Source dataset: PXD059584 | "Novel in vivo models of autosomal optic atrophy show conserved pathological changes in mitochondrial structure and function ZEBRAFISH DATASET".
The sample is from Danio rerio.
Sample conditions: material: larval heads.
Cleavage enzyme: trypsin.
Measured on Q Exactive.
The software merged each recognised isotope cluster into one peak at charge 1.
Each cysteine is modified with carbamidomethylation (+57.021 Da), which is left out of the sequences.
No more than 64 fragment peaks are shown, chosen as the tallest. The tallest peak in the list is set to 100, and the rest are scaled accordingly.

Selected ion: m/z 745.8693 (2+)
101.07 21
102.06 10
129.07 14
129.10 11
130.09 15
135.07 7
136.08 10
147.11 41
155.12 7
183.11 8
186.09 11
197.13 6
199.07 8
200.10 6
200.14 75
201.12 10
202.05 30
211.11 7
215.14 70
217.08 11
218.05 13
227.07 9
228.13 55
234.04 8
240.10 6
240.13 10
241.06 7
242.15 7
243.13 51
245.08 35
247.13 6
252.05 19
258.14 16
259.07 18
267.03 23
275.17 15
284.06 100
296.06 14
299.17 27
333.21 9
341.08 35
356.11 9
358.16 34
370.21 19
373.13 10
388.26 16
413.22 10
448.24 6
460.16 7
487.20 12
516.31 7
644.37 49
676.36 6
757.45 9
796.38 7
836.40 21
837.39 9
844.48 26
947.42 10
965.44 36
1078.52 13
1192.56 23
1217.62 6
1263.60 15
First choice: NLANIEGTETDSVK (0.99)
Theoretical neutral mass: 1489.7260 Da; Matched intensity: 32%; Protein's organism: Danio rerio
Fragment assignments: imm(E) at 102.06 | y1-18 at 129.10 | y1-17 at 130.09 | y1 at 147.11 | a2 at 200.14 | b2-17 at 211.11 | b2 at 228.13 | b3 at 299.17 | y3 at 333.21 | b4 at 413.22 | y4 at 448.24 | b8-17 at 796.38 | y8 at 836.40 | y9-18 at 947.42 | y9 at 965.44 | y10 at 1078.52 | y11 at 1192.56 | y12 at 1263.60